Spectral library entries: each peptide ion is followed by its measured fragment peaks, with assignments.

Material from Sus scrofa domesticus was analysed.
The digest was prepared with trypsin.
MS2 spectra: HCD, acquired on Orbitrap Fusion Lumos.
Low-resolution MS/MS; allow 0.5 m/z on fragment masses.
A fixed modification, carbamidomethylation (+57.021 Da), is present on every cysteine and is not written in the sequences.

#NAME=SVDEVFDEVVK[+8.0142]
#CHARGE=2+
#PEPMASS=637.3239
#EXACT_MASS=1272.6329
#m/z (Th) | I(rel) | annotation
120.11 | 15 | Imm-F
127.09 | 7 | 
130.13 | 12 | 
159.14 | 100 | a2
160.13 | 9 | 
171.14 | 15 | 
173.02 | 8 | 
177.17 | 23 | 
187.11 | 34 | b2
199.15 | 7 | 
205.22 | 10 | 
217.19 | 7 | 
228.14 | 10 | 
229.19 | 8 | 
245.10 | 27 | 
254.23 | 9 | y2
300.14 | 9 | 
302.17 | 20 | b3
320.00 | 9 | 
344.10 | 12 | 
385.48 | 8 | 
405.29 | 7 | 
431.14 | 14 | b4
445.16 | 10 | 
462.13 | 8 | 
472.20 | 7 | 
482.24 | 14 | y4
491.26 | 12 | 
526.21 | 8 | 
548.40 | 40 | 
549.31 | 7 | 
557.16 | 7 | 
560.47 | 16 | 
569.21 | 8 | 
597.27 | 8 | y5
602.24 | 8 | 
604.94 | 7 | 
619.17 | 8 | 
628.39 | 11 | prec-H2O 2+
629.26 | 11 | 
633.41 | 7 | 
691.20 | 12 | 
692.23 | 7 | 
711.10 | 8 | 
717.53 | 8 | 
744.36 | 48 | y6
745.25 | 16 | y6 isotope
746.45 | 8 | 
812.33 | 17 | 
813.36 | 8 | 
834.26 | 8 | 
835.54 | 7 | 
836.36 | 8 | 
843.39 | 27 | y7
844.40 | 13 | y7 isotope
853.25 | 13 | 
920.65 | 11 | 
972.27 | 18 | 
973.34 | 12 | 
1087.39 | 68 | y9
1088.39 | 38 | y9 isotope
1089.41 | 13 | 
1095.48 | 12 | 
1096.41 | 8 | 
Conf.: 99%

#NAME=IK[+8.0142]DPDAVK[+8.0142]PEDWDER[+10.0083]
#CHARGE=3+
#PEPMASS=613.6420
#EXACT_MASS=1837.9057
#m/z (Th) | I(rel) | annotation
154.92 | 9 | 
185.28 | 11 | 
188.26 | 6 | 
234.16 | 17 | 
250.14 | 14 | b2
284.03 | 9 | 
313.16 | 6 | 
314.33 | 27 | 
329.13 | 12 | 
357.26 | 6 | 
365.19 | 22 | b3
373.08 | 6 | 
383.12 | 7 | 
399.26 | 8 | 
470.40 | 12 | 
478.24 | 5 | 
478.92 | 12 | y7 2+
498.15 | 8 | 
509.47 | 8 | 
518.39 | 6 | 
527.30 | 9 | 
528.35 | 6 | 
540.11 | 8 | 
547.18 | 11 | y8 2+
555.86 | 7 | 
563.74 | 6 | 
566.10 | 7 | 
569.76 | 11 | 
576.08 | 15 | y14 3+
593.10 | 7 | 
595.18 | 7 | 
596.37 | 15 | y9 2+
597.40 | 9 | 
598.33 | 8 | 
607.78 | 11 | prec-H2O 3+
631.61 | 7 | 
632.43 | 6 | 
672.27 | 6 | 
698.34 | 13 | 
705.25 | 17 | 
730.26 | 10 | y5
737.86 | 81 | y12 2+
738.76 | 25 | 
747.31 | 12 | b7
749.21 | 6 | 
763.38 | 13 | b13 2+
780.13 | 7 | 
795.54 | 100 | y13 2+
796.27 | 15 | 
796.94 | 6 | 
811.37 | 12 | 
812.43 | 10 | 
821.38 | 6 | 
833.34 | 8 | 
857.06 | 6 | 
863.40 | 19 | y14 2+
868.68 | 7 | 
956.27 | 37 | y7
957.24 | 12 | y7 isotope
966.25 | 18 | 
1073.46 | 6 | 
1092.45 | 12 | y8
1093.28 | 6 | y8 isotope
1161.34 | 6 | 
Conf.: 99%